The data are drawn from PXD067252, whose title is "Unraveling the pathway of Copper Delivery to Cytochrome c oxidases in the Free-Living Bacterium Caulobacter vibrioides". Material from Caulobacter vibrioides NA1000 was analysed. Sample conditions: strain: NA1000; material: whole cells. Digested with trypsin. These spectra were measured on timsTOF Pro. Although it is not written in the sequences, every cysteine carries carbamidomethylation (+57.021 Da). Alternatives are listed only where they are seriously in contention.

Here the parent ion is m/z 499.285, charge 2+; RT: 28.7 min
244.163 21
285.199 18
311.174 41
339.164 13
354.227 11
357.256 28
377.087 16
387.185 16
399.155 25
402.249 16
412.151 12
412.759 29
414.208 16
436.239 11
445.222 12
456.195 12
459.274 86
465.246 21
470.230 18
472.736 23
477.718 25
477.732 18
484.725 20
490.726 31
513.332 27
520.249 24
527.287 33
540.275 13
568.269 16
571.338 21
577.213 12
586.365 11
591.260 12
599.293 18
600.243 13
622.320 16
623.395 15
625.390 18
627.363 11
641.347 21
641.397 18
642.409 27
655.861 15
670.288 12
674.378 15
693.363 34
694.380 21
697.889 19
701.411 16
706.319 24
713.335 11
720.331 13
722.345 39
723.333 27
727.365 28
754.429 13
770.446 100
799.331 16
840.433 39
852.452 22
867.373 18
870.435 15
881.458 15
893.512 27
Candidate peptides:
1. NIEQVGLPK (0.90)
Mods: none | Chemical formula: C44H76N12O14 | Intensity explained: 15% | Cleavages seen: 5 of 8 | From protein: Aminobenzoyl-glutamate utilization protein B (CCNA_01625, A0A0H3C7W5) | Observed mass: 996.555 Da | Order not shown by the fragments: N1-I2, V5-G6, P8-K9
Fragment matches: 244.163 = y2 | 339.164 = b3-H2O | 357.256 = y3 | 513.332 = y5 | 641.397 = y6 | 770.446 = y7